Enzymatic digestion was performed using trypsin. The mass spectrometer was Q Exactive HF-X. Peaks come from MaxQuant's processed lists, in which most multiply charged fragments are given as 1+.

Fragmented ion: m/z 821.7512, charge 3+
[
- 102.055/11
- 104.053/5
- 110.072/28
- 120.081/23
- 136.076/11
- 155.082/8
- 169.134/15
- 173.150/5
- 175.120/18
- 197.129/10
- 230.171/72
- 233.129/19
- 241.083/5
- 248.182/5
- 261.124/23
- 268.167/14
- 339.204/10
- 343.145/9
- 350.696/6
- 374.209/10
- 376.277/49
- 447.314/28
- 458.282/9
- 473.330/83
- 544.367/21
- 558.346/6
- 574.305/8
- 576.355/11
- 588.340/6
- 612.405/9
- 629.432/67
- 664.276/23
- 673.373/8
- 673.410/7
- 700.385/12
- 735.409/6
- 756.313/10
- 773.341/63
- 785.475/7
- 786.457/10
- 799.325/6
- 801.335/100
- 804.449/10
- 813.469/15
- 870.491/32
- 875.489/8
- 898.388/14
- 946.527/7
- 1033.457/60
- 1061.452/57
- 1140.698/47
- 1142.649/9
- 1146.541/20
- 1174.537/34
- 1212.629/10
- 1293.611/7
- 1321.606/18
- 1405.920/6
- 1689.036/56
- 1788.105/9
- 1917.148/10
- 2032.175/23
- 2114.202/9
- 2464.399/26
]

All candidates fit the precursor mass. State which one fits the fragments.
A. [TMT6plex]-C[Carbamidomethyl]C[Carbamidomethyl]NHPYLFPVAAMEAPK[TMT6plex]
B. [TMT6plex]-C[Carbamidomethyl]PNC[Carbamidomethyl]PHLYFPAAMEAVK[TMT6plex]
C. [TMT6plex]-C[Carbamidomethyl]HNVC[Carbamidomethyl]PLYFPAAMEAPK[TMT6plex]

[TMT6plex]-C[Carbamidomethyl]C[Carbamidomethyl]NHPYLFPVAAMEAPK[TMT6plex], option A.

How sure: 99%
Peaks accounted for: 801.335 is b4+, 473.330 is y2+, 230.171 is intact tag, 773.341 is a4+, 1033.457 is a6+, 1061.452 is b6+, 376.277 is y1+, 1174.537 is b7+, 110.072 is Imm-H, 120.081 is Imm-F, 664.276 is b3+, 544.367 is y3+, 1146.541 is a7+, 1321.606 is b8+, 268.167 is int(PVA), 898.388 is b5+, 102.055 is Imm-E, 136.076 is Imm-Y, 374.209 is int(PYL), 804.449 is y5+, 339.204 is int(PVAA), 1142.649 is y9+, 875.489 is y6+, 1293.611 is a8+, 946.527 is y7+, 673.410 is y4+, 104.053 is Imm-M